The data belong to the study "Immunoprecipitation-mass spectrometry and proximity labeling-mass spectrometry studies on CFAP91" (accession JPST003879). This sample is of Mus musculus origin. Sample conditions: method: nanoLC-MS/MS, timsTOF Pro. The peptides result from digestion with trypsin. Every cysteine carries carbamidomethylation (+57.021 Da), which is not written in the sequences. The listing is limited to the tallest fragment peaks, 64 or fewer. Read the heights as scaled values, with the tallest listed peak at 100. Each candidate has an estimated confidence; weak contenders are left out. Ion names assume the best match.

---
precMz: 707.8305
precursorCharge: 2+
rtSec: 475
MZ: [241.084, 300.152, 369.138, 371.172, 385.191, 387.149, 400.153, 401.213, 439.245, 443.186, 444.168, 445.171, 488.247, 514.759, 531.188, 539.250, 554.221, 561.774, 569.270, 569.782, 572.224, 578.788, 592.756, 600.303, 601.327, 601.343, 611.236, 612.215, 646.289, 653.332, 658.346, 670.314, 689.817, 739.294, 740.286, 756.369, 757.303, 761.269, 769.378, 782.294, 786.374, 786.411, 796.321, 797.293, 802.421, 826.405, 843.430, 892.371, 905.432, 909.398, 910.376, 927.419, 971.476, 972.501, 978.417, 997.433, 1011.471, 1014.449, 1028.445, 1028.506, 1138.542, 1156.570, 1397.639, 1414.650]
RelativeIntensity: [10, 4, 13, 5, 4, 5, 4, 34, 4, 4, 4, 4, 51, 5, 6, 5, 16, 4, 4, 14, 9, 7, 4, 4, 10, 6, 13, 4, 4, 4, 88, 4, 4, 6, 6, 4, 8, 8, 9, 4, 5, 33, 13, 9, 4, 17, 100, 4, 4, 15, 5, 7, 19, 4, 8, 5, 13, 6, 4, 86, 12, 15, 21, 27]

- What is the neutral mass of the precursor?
  1413.646 Da, where the mass equals 2 times (m/z − 1.00728).

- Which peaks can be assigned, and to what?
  [(843.43, "y8"), (658.35, "y6"), (1028.51, "y10"), (488.25, "y4"), (401.21, "y3"), (786.41, "y7"), (1414.65, "precursor"), (971.48, "y9"), (826.41, "y8-NH3"), (554.22, "b5-H2O"), (1156.57, "y11"), (909.40, "b9-H2O"), (569.78, "y11-H2O++"), (1011.47, "y10-NH3"), (611.24, "b6-H2O"), (369.14, "b3-H2O"), (796.32, "b8-H2O"), (1138.54, "y11-H2O"), (241.08, "b2-H2O"), (601.33, "y5"), (797.29, "b8-NH3"), (572.22, "b5"), (769.38, "y7-NH3"), (757.30, "b7"), (927.42, "b9"), (578.79, "y11++"), (740.29, "b7-NH3"), (739.29, "b7-H2O"), (1014.45, "b10"), (910.38, "b9-NH3"), (387.15, "b3"), (514.76, "y10++"), (997.43, "b10-NH3"), (444.17, "b4"), (443.19, "int(EQGQ)"), (612.22, "b6-NH3"), (385.19, "y7-NH3++")]

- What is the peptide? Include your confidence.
  EEQGQGQGLSPER 99%

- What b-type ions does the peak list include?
  b3, b4, b5, b7, b9 and b10.

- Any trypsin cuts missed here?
  Missed sites: 0.

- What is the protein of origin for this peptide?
  Protamine-2 (Prm2, P07978), residues 24 to 36.